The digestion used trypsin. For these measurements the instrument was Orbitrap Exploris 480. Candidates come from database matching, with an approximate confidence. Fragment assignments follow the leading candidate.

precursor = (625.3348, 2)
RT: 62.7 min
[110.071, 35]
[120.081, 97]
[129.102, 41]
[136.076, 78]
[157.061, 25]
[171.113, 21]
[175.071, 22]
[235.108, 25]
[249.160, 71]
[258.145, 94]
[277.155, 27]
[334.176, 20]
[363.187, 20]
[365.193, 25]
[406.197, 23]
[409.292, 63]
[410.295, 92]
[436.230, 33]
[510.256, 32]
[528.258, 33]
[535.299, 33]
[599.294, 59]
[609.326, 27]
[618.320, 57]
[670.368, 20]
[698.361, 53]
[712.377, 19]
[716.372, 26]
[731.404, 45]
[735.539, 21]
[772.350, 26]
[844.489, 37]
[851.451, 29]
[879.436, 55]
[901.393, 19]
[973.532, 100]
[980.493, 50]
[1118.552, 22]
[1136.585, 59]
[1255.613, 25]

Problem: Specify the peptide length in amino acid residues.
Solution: 11 residues.

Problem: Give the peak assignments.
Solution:
- y(3) +TDK, 363.187
- y(4) +F, 510.256
- y(5) +V, 609.326
- y(7) +EI, 851.451
- y(8) +E, 980.493
- y(10) +GV, 1136.585
- b(2) +IG, 171.113
- y(1)-H2O, 129.102
- imm(F), 120.081

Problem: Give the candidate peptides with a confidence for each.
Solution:
1. IGVEEIVFTDK - 99%

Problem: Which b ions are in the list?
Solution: b2.

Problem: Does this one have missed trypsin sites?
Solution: Zero.